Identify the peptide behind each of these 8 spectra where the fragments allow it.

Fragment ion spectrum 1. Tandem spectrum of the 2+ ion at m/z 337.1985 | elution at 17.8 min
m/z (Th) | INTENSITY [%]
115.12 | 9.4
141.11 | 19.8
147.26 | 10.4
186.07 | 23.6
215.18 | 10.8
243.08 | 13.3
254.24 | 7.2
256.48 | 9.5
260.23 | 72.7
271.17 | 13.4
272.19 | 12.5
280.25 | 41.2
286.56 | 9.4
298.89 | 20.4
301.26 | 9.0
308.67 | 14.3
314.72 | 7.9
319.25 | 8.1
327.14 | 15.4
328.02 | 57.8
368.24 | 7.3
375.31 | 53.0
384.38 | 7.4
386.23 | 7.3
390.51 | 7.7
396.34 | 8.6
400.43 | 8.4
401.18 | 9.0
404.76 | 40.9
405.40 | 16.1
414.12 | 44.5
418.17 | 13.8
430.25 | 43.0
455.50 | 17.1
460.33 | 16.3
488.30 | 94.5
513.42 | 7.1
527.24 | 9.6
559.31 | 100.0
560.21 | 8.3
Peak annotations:
| m/z | ion |
|---|---|
| 260.23 | y(2) |
| 375.31 | y(3) |
| 488.30 | y(4) |
| 559.31 | y(5) |
| 280.25 | y(5)^2+ |
| 308.67 | y(6)^2+ |
| 115.12 | b(2) |
| 186.07 | b(3) |
| 414.12 | b(5) |
| 527.24 | b(6) |
| 386.23 | a(5) |
| 271.17 | a(4) or y(5)-18^2+ |
| 328.02 | p-18^2+ |
| 560.21 | y(5) 13C |
Proposed sequence: GGALDIK 99%
Mods: none | Calculated monoisotopic mass: 672.3806 Da | Mass error: +2.7 ppm | Matched intensity: 61%

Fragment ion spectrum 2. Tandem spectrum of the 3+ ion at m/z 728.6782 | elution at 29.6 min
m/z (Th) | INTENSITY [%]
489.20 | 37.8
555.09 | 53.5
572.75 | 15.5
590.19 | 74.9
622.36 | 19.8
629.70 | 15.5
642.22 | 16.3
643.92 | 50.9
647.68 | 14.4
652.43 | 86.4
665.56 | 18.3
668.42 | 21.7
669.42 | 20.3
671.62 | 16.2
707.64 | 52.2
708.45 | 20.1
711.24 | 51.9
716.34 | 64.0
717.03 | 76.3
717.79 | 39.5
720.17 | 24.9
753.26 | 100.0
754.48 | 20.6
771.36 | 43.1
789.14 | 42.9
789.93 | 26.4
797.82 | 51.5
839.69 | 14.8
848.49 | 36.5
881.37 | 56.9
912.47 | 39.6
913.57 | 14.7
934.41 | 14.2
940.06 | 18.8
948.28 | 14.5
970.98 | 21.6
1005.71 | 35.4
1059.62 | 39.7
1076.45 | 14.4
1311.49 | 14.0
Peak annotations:
| m/z | ion |
|---|---|
| 489.20 | y(4) |
| 590.19 | y(5) |
| 753.26 | y(6) |
| 881.37 | y(7) |
| 555.09 | y(9)^2+ |
| 970.98 | y(16)^2+ |
| 647.68 | y(16)^3+ |
| 671.62 | y(17)^3+ |
| 1076.45 | b(10) |
| 652.43 | b(12)^2+ |
| 716.34 | b(13)^2+ |
| 797.82 | b(14)^2+ |
| 848.49 | b(15)^2+ |
| 948.28 | b(17)^2+ |
| 1005.71 | b(18)^2+ |
Proposed sequence: GDAPGRYDIMNLQYTEANR 99%
Mods: none | Calculated monoisotopic mass: 2183.0066 Da | Mass error: +2.8 ppm | Matched intensity: 48%

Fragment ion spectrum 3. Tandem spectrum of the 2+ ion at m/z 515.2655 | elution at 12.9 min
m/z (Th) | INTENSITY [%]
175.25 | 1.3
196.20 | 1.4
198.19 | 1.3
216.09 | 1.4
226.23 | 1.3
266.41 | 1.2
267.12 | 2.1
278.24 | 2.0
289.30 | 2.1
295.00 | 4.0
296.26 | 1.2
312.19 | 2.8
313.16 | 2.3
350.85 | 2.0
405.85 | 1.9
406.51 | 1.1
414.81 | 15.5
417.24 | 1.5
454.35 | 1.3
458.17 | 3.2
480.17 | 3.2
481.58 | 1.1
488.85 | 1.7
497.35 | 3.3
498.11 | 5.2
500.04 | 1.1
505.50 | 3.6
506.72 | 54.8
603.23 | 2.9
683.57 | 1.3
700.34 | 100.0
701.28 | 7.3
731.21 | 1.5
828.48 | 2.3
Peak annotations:
| m/z | ion |
|---|---|
| 289.30 | y(3) |
| 603.23 | y(5) |
| 700.34 | y(6) |
| 828.48 | y(7) |
| 414.81 | y(7)^2+ |
| 458.17 | y(8)^2+ |
| 312.19 | b(3)-18 |
| 506.72 | p-18^2+ |
| 701.28 | y(6) 13C |
Proposed sequence: NSKPWQGGR 99%
Mods: none | Calculated monoisotopic mass: 1028.5152 Da | Mass error: +1.2 ppm | Matched intensity: 80%

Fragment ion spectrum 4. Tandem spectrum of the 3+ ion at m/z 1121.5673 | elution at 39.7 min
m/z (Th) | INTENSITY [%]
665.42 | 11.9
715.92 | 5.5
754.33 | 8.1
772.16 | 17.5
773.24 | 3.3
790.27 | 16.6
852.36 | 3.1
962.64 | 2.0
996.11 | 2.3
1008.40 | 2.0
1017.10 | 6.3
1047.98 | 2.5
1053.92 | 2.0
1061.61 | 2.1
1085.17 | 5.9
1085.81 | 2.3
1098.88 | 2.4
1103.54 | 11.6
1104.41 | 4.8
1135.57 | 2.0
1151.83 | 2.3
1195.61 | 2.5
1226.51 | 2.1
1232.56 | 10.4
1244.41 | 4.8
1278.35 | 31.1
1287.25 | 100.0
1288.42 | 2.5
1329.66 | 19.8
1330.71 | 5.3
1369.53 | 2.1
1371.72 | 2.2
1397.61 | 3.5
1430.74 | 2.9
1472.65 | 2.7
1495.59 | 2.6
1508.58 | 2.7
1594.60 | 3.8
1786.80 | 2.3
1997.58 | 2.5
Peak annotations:
| m/z | ion |
|---|---|
| 1135.57 | y(10) |
| 1232.56 | y(11) |
| 1329.66 | y(12) |
| 665.42 | y(12)^2+ |
| 1430.74 | y(13) |
| 715.92 | y(13)^2+ |
| 852.36 | y(15)^2+ |
| 1103.54 | y(20)^2+ |
| 1151.83 | y(21)^2+ |
| 1287.25 | y(24)^2+ |
| 1495.59 | y(29)^2+ |
| 790.27 | b(9) |
| 1061.61 | b(12) |
| 1594.60 | b(32)^2+ |
| 1278.35 | y(24)-18^2+ |
| 1472.65 | b(30)-18^2+ |
| 772.16 | b(9)-18 or b(17)-18^2+ |
| 1330.71 | y(12) 13C |
Proposed sequence: DSVASGSSVPSSPVSESVLC(cam)TPPNVTYASVILR 90%
Mods: carbamidomethylation on C20 | Calculated monoisotopic mass: 3361.6712 Da | Mass error: +2.7 ppm | Matched intensity: 78%

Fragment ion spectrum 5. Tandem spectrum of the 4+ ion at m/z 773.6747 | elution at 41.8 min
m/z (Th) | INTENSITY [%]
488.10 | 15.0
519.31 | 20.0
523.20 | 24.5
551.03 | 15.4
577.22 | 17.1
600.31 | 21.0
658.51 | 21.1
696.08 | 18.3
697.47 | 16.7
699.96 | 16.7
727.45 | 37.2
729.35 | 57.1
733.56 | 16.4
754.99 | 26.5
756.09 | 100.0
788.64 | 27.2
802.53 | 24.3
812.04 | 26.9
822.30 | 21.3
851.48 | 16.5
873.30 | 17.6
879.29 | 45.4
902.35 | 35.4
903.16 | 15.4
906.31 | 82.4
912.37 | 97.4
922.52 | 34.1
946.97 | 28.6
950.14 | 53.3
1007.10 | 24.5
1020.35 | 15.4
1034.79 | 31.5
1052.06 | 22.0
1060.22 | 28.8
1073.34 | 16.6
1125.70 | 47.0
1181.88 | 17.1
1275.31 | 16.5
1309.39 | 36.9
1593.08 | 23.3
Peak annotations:
| m/z | ion |
|---|---|
| 658.51 | y(6) |
| 729.35 | y(7) |
| 600.31 | y(11)^2+ |
| 523.20 | b(6) |
| 946.97 | b(19)^2+ |
| 1052.06 | b(21)^2+ |
| 1275.31 | b(25)^2+ |
| 1125.70 | b(12) or b(22)^2+ |
Proposed sequence: GPPVATTPPLPPHLSAEETPLFLADSVIPK 60%

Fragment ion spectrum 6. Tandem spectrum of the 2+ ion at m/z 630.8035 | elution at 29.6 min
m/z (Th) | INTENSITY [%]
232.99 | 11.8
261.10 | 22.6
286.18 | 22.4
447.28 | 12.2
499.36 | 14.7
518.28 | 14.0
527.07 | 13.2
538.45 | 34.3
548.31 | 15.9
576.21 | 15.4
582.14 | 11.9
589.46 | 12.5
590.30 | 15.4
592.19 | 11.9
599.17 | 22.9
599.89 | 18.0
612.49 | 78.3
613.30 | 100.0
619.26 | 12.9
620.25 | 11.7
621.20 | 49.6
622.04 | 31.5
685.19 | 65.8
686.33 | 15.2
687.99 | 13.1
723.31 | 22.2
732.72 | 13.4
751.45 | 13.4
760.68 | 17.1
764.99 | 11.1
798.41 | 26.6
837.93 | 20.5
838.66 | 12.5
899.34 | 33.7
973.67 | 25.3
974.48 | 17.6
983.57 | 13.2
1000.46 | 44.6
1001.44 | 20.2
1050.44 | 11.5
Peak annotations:
| m/z | ion |
|---|---|
| 685.19 | y(5) |
| 798.41 | y(6) |
| 899.34 | y(7) |
| 1000.46 | y(8) |
| 261.10 | b(2) |
| 576.21 | b(5) |
| 723.31 | b(6) |
| 232.99 | a(2) |
| 686.33 | y(5) 13C |
| 1001.44 | y(8) 13C |
Proposed sequence: M(ox)ITTLFDTM(ox)R 99%
Mods: oxidation on M1 and oxidation on M9 | Calculated monoisotopic mass: 1259.5890 Da | Mass error: +2.7 ppm | Matched intensity: 29%

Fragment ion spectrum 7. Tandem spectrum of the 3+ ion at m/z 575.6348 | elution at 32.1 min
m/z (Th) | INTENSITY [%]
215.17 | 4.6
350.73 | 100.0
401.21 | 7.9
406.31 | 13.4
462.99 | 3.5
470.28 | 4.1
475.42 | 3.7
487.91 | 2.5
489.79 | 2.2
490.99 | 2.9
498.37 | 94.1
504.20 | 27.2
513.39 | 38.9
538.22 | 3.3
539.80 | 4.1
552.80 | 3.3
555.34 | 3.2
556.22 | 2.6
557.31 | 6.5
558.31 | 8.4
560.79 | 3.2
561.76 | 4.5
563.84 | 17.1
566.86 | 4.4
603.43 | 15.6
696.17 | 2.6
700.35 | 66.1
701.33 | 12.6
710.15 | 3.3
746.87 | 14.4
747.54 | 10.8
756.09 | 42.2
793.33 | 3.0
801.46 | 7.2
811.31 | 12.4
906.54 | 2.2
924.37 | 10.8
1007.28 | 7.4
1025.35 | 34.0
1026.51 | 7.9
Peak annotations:
| m/z | ion |
|---|---|
| 603.43 | y(5) |
| 700.35 | y(6) |
| 350.73 | y(6)^2+ |
| 801.46 | y(7) |
| 756.09 | y(14)^2+ |
| 215.17 | b(2) |
| 811.31 | b(8) |
| 406.31 | b(8)^2+ |
| 924.37 | b(9) |
| 462.99 | b(9)^2+ |
| 1025.35 | b(10) |
| 513.39 | b(10)^2+ |
| 561.76 | b(11)^2+ |
| 746.87 | y(14)-18^2+ |
| 538.22 | b(5)-18 |
| 793.33 | b(8)-18 |
| 504.20 | b(10)-18^2+ |
| 552.80 | b(11)-18^2+ |
| 701.33 | y(6) 13C |
| 1026.51 | b(10) 13C |
Proposed sequence: LTPEDSPALTPPSPFR 90%
Mods: none | Calculated monoisotopic mass: 1723.8781 Da | Mass error: +2.6 ppm | Matched intensity: 69%

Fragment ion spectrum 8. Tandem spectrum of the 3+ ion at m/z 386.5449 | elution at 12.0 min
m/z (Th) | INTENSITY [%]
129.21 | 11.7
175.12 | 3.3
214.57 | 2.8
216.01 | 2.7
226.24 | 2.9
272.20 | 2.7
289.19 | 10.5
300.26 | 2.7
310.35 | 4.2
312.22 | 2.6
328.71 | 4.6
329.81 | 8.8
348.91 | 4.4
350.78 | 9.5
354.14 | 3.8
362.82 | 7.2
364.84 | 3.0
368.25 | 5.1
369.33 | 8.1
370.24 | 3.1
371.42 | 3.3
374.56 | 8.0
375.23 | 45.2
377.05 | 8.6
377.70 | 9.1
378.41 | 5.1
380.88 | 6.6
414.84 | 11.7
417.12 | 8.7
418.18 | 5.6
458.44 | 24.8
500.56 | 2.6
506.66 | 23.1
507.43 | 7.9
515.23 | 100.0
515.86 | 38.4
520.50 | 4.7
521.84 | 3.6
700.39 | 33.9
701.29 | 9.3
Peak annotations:
| m/z | ion |
|---|---|
| 175.12 | y(1) |
| 289.19 | y(3) |
| 417.12 | y(4) |
| 700.39 | y(6) |
| 350.78 | y(6)^2+ |
| 414.84 | y(7)^2+ |
| 515.23 | y(9)^2+ |
| 371.42 | b(6)^2+ |
| 272.20 | y(3)-17 |
| 226.24 | b(2)-17 |
| 312.22 | b(3)-18 |
| 458.44 | y(8)^2+ or b(4) |
| 701.29 | y(6) 13C |
Proposed sequence: KNSKPWQGGR 99%
Mods: none | Calculated monoisotopic mass: 1156.6101 Da | Mass error: +2.4 ppm | Matched intensity: 48%

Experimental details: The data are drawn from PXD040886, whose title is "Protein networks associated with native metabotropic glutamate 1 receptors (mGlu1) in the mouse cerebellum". The sample was taken from Mus musculus. Proteins were cut into peptides with trypsin. How were the spectra acquired? On LTQ Orbitrap, using CID. Fragment m/z values are accurate only to about 0.5.